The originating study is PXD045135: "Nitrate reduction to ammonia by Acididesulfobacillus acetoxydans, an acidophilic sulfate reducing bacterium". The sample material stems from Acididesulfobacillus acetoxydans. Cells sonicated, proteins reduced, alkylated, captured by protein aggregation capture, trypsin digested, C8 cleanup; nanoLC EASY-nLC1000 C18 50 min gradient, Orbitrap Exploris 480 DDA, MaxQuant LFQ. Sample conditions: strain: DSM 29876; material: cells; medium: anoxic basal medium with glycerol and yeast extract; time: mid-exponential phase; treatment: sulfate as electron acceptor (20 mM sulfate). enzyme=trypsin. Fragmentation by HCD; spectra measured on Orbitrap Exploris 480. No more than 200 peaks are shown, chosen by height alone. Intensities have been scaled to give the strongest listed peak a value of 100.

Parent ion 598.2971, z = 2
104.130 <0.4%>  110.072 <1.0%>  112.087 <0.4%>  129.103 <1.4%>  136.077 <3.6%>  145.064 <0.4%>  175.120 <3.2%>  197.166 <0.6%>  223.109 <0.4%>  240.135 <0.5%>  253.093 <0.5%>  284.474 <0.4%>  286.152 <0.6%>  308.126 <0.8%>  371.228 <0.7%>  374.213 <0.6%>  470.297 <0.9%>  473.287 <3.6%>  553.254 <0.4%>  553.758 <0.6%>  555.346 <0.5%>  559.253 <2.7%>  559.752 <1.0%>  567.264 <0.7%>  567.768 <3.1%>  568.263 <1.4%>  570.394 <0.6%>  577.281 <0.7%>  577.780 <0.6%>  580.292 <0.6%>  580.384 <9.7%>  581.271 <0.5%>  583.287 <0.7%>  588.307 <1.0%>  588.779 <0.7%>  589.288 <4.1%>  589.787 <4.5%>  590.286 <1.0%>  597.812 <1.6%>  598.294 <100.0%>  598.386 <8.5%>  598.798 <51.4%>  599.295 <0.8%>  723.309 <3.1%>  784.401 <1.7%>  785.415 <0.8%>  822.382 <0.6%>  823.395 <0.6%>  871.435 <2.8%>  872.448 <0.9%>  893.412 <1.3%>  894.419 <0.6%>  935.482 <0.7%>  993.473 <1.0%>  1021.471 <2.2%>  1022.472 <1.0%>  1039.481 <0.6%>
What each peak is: y1 175.120 | y3 374.213 | y4 473.287 | y5 588.307 | b2 145.064 | b3 308.126 | b7 723.309 | b8 822.382 | b9 893.412 | b10 1021.471 | y2-NH3 286.152 | y7-NH3 784.401 | y8-NH3 871.435 | a10 993.473 | p-H2O++ 589.288 | p-NH3++ 589.787 | p++ 598.294 | imm(R-NH3) 112.087 | imm(Y) 136.077 | p-NH3++ isotope 590.286 | p++ isotope 598.798 | p++ 2nd isotope 599.295 | b9 isotope 894.419 | b10 isotope 1022.472
Sequence: SGYSGRDVAQR
Probability: 0.99
Modified residues: none
Precursor error: +4.6 ppm
Cleavages seen: 7 of 10
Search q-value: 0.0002
Source protein: Activator of (R)-2-hydroxyglutaryl-CoA dehydratase (DEACI_1857, A0A8S0WNB9)
Observed mass: 1194.580 Da
Stretches of unproven order: S1-G2, S4-R6